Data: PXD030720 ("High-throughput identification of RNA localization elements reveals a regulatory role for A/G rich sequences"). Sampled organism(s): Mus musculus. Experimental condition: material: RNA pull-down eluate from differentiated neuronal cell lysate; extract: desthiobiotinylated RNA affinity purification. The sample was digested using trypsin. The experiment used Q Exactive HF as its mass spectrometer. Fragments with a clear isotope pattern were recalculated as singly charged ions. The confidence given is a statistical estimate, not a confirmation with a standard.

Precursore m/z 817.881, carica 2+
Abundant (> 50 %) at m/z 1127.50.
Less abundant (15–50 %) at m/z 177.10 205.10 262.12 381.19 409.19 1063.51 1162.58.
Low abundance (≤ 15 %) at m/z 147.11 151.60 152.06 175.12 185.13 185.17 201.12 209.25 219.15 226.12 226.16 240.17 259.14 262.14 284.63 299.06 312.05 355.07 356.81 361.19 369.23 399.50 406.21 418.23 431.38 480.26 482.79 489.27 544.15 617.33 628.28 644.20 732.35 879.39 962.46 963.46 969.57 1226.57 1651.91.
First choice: GFGFVTFM[Oxidation]DQAGVDK - 0.99
Elemental formula: C74H107N17O23S; Monoisotopic mass: 1633.7446 Da; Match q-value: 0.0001; Source protein: RNA-binding protein Musashi homolog 1 (Msi1, Q61474); Protein positions: 62-76; Measured neutral mass: 1633.747 Da; Stretches of unproven order: G1-F2, T6-F7, G12-V13
Annotated peaks: y1 147.11; a2 177.10; internal-VT 201.12; b2 205.10; b3 262.12; y2 262.14; a4 381.19; b4 409.19; y4 418.23; y5 489.27; y6 617.33; y7 732.35; y8 879.39; y9-CH4SO 962.46; y9-CH4SO M+1 963.46; y10-CH4SO 1063.51; y10 1127.50; y11-CH4SO 1162.58; y11 1226.57